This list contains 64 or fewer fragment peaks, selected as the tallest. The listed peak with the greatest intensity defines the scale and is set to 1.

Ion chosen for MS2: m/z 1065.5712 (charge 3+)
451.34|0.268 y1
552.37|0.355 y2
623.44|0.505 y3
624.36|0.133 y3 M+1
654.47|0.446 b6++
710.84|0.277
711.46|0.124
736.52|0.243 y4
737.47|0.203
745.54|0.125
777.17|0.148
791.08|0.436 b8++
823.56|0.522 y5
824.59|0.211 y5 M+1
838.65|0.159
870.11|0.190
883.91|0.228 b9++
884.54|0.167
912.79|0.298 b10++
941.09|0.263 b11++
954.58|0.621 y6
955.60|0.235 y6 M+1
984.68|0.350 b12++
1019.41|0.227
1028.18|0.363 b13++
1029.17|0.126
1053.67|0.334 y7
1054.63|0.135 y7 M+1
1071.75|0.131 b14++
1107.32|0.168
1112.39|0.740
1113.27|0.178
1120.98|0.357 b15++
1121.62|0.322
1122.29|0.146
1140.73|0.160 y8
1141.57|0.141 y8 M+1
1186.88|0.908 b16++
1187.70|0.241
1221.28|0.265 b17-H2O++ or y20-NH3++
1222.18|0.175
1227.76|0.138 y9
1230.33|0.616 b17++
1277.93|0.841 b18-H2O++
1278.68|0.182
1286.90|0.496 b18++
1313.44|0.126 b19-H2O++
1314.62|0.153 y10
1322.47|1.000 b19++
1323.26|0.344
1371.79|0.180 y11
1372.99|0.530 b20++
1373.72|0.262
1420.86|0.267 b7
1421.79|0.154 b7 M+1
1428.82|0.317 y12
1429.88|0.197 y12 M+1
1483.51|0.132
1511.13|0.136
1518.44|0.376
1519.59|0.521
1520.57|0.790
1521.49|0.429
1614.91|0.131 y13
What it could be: {"[+304.2071]-K[+304.2071]QQGEQIC[+57.0215]WGGSSSVMSLATK[+304.2071]": "near certain"}
Modified residues: a TMTpro tag on the N-terminus, a TMTpro tag on K1, carbamidomethylation on C8 and a TMTpro tag on K21
Molecular formula: C119[13C]21H231N31[15N]6O42S2
Precursor mass error: -4.0 ppm
Intensity explained: 65%
Protein match: HAUS augmin-like complex subunit 7 (HAUS7, Q99871)
Protein positions: 331-351
Species: Homo sapiens
Observed mass: 3193.692 Da

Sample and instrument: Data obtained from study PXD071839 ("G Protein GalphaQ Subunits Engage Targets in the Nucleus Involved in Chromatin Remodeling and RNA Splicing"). Material from Homo sapiens was analysed. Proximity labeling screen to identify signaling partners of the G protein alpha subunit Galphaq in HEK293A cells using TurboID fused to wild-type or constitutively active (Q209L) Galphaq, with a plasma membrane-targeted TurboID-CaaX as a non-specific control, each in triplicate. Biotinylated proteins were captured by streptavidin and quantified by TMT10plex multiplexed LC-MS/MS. Conditions of this sample: strain: HEK293A; material: cells; extract: streptavidin pulldown of biotinylated proteins; multiplexed conditions: Galphaq(Q209L)-TurboID, Galphaq(wild type)-TurboID, TurboID-CaaX control. Protease: trypsin. Spectra from Orbitrap Fusion, fragmentation method CID. Fragments were measured at unit resolution, so match them within 0.5 m/z.